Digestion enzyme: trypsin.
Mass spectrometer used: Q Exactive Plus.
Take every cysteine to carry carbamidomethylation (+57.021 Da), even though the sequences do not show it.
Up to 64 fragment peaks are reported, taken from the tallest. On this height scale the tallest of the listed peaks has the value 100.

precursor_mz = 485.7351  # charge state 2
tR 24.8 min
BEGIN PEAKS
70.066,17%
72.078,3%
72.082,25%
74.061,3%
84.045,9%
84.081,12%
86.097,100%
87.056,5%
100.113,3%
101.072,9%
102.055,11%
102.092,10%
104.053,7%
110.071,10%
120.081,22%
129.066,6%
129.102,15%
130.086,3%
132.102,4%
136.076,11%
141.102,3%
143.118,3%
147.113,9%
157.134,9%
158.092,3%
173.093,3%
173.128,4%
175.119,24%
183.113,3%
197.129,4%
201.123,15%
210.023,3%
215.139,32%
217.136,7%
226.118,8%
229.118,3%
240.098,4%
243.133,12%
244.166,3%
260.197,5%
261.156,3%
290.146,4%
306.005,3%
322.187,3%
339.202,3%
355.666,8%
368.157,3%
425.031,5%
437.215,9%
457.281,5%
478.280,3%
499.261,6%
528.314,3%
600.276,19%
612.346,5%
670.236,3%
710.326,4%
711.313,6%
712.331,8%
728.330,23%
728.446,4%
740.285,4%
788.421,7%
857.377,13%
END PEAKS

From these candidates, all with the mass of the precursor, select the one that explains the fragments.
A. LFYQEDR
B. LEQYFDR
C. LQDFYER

LEQYFDR, option B. How many b and y ions match? 4 for A, 7 for B and 2 for C.

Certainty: 0.99
Assignments: 84.045 E-18 immonium, 86.097 L/I immonium, 101.072 Q immonium, 102.055 E immonium, 120.081 F immonium, 136.076 Y immonium, 158.092 y1-17, 175.119 y1, 215.139 a2, 243.133 b2, 290.146 y2, 355.666 y5-18^2, 437.215 y3, 600.276 y4, 710.326 y5-18, 711.313 y5-17, 728.330 y5, 857.377 y6